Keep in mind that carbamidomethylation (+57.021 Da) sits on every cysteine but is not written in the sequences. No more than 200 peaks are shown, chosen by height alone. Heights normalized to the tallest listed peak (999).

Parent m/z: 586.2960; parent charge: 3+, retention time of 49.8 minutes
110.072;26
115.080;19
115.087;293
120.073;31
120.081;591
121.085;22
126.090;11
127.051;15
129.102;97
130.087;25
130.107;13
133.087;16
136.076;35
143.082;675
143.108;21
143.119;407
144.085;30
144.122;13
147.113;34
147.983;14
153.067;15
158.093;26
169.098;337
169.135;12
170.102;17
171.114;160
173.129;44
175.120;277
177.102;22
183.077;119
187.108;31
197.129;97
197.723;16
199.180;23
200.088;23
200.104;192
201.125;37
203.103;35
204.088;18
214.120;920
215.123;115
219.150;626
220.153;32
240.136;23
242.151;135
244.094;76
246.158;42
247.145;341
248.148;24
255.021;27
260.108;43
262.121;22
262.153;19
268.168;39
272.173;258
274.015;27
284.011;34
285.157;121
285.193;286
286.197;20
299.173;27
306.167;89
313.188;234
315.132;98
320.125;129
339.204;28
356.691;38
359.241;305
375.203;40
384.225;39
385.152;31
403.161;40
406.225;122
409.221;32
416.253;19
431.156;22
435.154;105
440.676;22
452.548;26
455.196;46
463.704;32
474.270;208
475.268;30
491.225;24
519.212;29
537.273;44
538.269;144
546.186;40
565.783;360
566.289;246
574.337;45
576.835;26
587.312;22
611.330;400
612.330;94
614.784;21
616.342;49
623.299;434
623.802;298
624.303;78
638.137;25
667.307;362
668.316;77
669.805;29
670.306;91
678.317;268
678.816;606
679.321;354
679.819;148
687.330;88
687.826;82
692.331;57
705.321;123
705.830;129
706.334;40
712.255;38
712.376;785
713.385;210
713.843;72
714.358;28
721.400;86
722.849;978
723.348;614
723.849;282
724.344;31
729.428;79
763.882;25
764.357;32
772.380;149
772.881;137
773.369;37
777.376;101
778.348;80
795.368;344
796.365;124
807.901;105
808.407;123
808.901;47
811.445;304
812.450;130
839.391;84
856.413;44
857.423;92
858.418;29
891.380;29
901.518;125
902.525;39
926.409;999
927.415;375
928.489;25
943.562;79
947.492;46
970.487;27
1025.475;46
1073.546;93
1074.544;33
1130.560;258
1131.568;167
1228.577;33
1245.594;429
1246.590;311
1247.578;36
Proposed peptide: AAAVAQDGFN[Deamidated]VTHDLAR
Reliability: 0.99
PTMs: deamidation on N10
Formula: C75H117N23O26
Theoretical neutral mass: 1755.8540 Da
Precursor mass error: +6.9 ppm
Explained intensity: 68%
Protein: Glutathione hydrolase 7 (GGT7, Q9UJ14)
Protein positions: 258-274
Taxon: Homo sapiens
Neutral mass: 1755.866 Da
Residues the ladder does not order: F9-N10
Peaks accounted for: y1 (175.120) | y2 (246.158) | y3 (359.241) | y4 (474.270) | y5 (611.330) | y5++ (306.167) | y6 (712.376) | y6++ (356.691) | y7 (811.445) | y7++ (406.225) | y9 (1073.546) | y9++ (537.273) | y10 (1130.560) | y10++ (565.783) | y11 (1245.594) | y11++ (623.299) | y12++ (687.330) | y13++ (722.849) | y14++ (772.380) | y15++ (807.901) | b2 (143.082) | b3 (214.120) | b4 (313.188) | b5 (384.225) | y1-NH3 (158.093) | y11-NH3 (1228.577) | y11-NH3++ (614.784) | y12-H2O++ (678.317) | y12-NH3++ (678.816) | y13-H2O++ (713.843) | b8-NH3 (667.307) | a2 (115.087) | a4 (285.193) | int(AV-CO) (143.119) | int(AV) (171.114) | int(VT-CO) (173.129) | int(AQ) (200.104) | int(VT) (201.125) | int(AAV) (242.151) | int(QD) (244.094) | int(VAQ) (299.173) | int(AQD) (315.132) | int(DGF) (320.125) | int(DGFN[Deamidated]) (435.154) | H immonium (110.072) | F immonium (120.081) | F immonium 13C (121.085) | b2 13C (144.085) | int(AV-CO) 13C (144.122) | b3 13C (215.123) | a4 13C (286.197) | y10++ 13C (566.289) | y5 13C (612.330) | y11++ 13C (623.802) | y11++ 13C2 (624.303) | b8-NH3 13C (668.316) | y12-NH3++ 13C (679.321) | y12-NH3++ 13C2 (679.819) | y12++ 13C (687.826) | y6 13C (713.385) | y13++ 13C (723.348) | y13++ 13C2 (723.849) | y13++ 13C3 (724.344) | y14++ 13C (772.881) | y15++ 13C (808.407) | y7 13C (812.450) | y9 13C (1074.544) | y10 13C (1131.568) | y11 13C (1246.590)

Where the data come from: Derived from Homo sapiens. Peptides were fragmented with HCD.